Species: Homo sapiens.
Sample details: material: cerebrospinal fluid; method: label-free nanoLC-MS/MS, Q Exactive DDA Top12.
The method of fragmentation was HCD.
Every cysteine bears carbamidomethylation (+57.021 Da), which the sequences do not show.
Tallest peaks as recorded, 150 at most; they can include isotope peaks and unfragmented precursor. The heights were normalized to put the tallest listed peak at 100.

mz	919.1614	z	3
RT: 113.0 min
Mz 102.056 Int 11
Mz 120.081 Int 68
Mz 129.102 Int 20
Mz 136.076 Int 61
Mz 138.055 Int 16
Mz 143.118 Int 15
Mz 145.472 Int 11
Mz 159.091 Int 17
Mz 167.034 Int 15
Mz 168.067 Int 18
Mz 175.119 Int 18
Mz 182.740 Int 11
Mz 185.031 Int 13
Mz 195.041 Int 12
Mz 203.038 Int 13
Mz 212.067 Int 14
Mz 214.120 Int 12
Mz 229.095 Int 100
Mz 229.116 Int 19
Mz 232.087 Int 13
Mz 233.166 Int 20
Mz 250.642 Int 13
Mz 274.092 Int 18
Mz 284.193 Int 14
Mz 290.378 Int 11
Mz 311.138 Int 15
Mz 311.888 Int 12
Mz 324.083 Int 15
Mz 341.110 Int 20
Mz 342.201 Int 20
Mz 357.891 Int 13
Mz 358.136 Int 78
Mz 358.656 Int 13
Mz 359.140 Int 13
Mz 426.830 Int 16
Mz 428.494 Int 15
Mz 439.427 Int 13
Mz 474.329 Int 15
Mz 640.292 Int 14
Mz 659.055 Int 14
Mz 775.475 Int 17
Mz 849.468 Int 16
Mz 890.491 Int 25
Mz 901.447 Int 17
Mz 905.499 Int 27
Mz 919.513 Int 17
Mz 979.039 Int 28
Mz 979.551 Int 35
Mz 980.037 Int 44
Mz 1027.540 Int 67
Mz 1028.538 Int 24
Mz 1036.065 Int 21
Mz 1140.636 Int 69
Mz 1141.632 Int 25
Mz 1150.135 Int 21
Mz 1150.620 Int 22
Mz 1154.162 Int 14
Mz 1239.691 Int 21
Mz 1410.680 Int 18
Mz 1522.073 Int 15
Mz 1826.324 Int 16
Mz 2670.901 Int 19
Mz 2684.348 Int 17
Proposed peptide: NNEVDLLFLSELQVLHDISSLLSR isolated at M+1 - 90%
Molecular formula: C122H200N32O40
Calculated monoisotopic mass: 2753.4600 Da
Intensity explained: 46%
Backbone bonds with an ion: 10 of 23
Protein match: Renin receptor (ATP6AP2, O75787)
Organism: Homo sapiens
Order not shown by the fragments: V4-L7, L9-Q13, I18-S23
Assignments:
229.095  b2
358.136  b3
1140.636  y10
120.081  imm(F)
1027.540  y9
979.039  y17(2+)
905.499  y16(2+)
1141.632  y10 13C
890.491  y8
1028.538  y9 13C
1239.691  y11
342.201  internal-DLL
341.110  b3-NH3
229.116  internal-EV
175.119  y1
775.475  y7
212.067  b2-NH3
359.140  b3 13C
102.056  imm(E)